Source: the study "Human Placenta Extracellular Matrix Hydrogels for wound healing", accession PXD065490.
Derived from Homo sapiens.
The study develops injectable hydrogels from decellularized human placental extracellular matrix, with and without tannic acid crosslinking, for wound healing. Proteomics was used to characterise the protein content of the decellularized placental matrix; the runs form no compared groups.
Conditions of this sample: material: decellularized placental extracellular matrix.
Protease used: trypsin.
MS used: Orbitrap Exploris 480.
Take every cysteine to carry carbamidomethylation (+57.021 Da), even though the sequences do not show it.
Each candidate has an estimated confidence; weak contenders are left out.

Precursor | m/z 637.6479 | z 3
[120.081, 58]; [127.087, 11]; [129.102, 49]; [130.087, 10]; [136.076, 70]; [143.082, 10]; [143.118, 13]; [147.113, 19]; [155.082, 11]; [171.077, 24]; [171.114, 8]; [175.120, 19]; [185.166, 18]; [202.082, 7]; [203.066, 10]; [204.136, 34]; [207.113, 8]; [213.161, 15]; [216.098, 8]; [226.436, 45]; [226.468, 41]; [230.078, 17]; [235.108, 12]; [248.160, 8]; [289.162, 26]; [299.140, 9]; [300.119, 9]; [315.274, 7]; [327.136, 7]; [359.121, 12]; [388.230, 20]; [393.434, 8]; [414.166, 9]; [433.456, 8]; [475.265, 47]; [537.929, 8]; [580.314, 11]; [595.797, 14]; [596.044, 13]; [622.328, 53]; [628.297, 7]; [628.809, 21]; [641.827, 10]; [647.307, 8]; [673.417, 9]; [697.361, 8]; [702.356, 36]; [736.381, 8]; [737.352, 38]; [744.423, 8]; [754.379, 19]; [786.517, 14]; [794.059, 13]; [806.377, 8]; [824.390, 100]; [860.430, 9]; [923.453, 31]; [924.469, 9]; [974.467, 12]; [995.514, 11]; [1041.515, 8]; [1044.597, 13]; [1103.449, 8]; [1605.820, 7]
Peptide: VLQSYYYAVSDFSVGGR (0.99)
Elemental formula: C88H127N21O27
Mass error: +0.4 ppm
Share of listed intensity explained: 51%
Backbone bonds with an ion: 10 of 16
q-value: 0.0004
Neutral mass: 1909.922 Da
Matched peaks: 824.39 [y8], 136.08 [Y immonium], 120.08 [F immonium], 622.33 [y6], 475.27 [y5], 737.35 [y7], 923.45 [y9], 289.16 [y3], 388.23 [y4], 754.38 [b6], 175.12 [y1], 185.17 [a2], 213.16 [b2], 143.12 [AV-CO internal], 235.11 [YA internal], 203.07 [SD internal], 299.14 [YY-CO internal], 414.17 [SYY internal], 806.38 [y8-H2O], 171.11 [AV internal], 736.38 [b6-H2O], 216.10 [QS internal], 207.11 [YA-CO internal], 327.14 [YY internal]